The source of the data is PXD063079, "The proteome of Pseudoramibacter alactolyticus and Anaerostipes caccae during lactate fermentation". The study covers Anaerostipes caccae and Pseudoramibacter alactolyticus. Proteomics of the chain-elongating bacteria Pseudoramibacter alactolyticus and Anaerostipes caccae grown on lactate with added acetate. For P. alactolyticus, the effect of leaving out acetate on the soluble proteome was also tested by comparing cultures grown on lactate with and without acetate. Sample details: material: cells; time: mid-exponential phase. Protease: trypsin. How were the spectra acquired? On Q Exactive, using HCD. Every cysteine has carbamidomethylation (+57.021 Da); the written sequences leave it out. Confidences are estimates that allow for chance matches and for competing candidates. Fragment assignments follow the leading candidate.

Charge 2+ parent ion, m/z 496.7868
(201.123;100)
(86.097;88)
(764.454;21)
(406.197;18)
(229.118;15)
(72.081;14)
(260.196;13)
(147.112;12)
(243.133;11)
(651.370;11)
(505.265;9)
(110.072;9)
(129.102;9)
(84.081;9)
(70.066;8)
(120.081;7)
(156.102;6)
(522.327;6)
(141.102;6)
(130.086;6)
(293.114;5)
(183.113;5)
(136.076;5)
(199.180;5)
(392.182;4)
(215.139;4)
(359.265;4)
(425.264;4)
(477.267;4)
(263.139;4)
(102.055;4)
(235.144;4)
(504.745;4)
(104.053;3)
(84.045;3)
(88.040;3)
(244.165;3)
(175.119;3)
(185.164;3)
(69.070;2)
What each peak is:
201.123 → a2
86.097 → imm(L/I)
764.454 → y6
406.197 → int. IEY
229.118 → b2
72.081 → imm(V)
260.196 → y2
147.112 → y1
243.133 → int. IE
651.370 → y5
505.265 → int. IEYV
129.102 → y1-H2O
84.081 → imm(K-NH3)
522.327 → y4
130.086 → y1-NH3
293.114 → int. EY
136.076 → imm(Y)
392.182 → int. EYV
215.139 → int. IE-CO
359.265 → y3
263.139 → int. YV
102.055 → imm(E)
235.144 → int. YV-CO
84.045 → imm(E-H2O)
88.040 → a1
Peptide call: DIIEYVIK
ID confidence: near certain
Modifications: none | Chemical formula: C47H77N9O14 | Bonds covered: 6 of 7 | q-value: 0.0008 | Protein: S-adenosylmethionine synthase (metK, E6MFN3) | Protein positions: 207-214 | Protein's organism: Pseudoramibacter alactolyticus